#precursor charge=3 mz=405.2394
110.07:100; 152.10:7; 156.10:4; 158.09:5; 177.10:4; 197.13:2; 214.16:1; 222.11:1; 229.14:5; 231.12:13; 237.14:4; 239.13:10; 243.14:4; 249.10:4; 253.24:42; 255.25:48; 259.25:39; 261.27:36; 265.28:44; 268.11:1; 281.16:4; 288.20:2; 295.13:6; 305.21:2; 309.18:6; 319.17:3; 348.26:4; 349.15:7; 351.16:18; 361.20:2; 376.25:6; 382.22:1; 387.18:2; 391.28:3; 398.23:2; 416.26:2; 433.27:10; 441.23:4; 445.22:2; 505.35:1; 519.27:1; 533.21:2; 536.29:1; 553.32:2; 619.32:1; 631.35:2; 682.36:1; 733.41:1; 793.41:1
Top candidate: (+304.21)-AGVEHQLR
Chance of being right: 98%
Precursor mass error: +5.3 ppm; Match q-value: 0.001; Observed mass: 1212.696 Da; Order taken from the database: L7-R8
Labelled peaks: y(2) 288.20, y(3) 416.26, y(4) 553.32, y(5) 682.36, b(1) 376.25, b(2) 433.27, y(4)-NH3 536.29, a(1) 348.26, immonium H 110.07, whole tag 305.21

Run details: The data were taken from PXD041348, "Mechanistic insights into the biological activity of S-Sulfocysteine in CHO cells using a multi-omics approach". The sample was sourced from Cricetulus griseus. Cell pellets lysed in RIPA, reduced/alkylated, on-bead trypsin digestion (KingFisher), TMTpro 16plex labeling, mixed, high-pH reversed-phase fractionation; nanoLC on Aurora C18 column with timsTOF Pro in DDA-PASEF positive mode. Sample details: run type: fraction series; strain: CHO-K1 GS; material: cells; extract: tryptic peptides, high pH reversed-phase fraction; fraction: fraction 2. Digestion enzyme: trypsin. Which instrument? timsTOF Pro.